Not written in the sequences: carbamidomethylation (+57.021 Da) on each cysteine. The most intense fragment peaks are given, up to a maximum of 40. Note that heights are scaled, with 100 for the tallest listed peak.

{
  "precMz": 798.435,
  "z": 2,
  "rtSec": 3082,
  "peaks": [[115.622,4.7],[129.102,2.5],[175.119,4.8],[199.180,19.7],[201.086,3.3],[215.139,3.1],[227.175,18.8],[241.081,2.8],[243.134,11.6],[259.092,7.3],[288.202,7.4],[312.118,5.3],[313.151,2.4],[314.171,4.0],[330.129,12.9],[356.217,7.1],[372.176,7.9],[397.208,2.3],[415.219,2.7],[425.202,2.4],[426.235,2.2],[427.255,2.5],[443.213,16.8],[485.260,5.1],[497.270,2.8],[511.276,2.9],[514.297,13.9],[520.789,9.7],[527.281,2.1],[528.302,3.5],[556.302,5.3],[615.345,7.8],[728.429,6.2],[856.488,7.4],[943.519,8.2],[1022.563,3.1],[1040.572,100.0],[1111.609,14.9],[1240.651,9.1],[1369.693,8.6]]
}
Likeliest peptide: ILEEAPSGALTPELR
Certainty: 99%
Runners-up: none
PTMs: none | Formula: C70H118N18O24 | Cleavages seen: 11 of 14 | Precursor neutral mass: 1594.855 Da | Order not shown by the fragments: G8-A9, P12-E13
Assignments: {"y(10)": 1040.572, "a(2)": 199.180, "b(2)": 227.175, "int(LEEA)": 443.213, "y(11)": 1111.609, "y(4)": 514.297, "int(EEA)": 330.129, "int(LE)": 243.134, "y(10)++": 520.789, "y(12)": 1240.651, "y(13)": 1369.693, "y(9)": 943.519, "int(LEE)": 372.176, "y(5)": 615.345, "y(8)": 856.488, "y(2)": 288.202, "int(EE)": 259.092, "b(3)": 356.217, "y(6)": 728.429, "b(5)": 556.302, "int(EEA-H2O)": 312.118, "b(4)": 485.260, "y(1)": 175.119, "a(5)": 528.302, "int(EA)": 201.086, "int(LT)": 215.139, "y(10)-H2O": 1022.563, "int(EE-H2O)": 241.081, "y(4)-NH3": 497.270, "int(APSG)": 313.151, "int(PSGAL)": 426.235, "int(PSGALT)": 527.281}

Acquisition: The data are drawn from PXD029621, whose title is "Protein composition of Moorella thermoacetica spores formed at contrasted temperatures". The biological material was derived from Moorella thermoacetica ATCC 39073. Spores lysed by bead beating, proteins given a short SDS-PAGE migration and in-gel trypsin digestion; nanoLC C18 75-min gradient on a Q Exactive Plus, data-dependent HCD, label-free spectral counting. Conditions of this sample: strain: ATCC 39073; material: spores; treatment: sporulation at 55 °C; medium: meat liver agar; extract: total spore protein extract. The proteins underwent trypsin digestion. Data were collected with HCD fragmentation on Exactive Plus.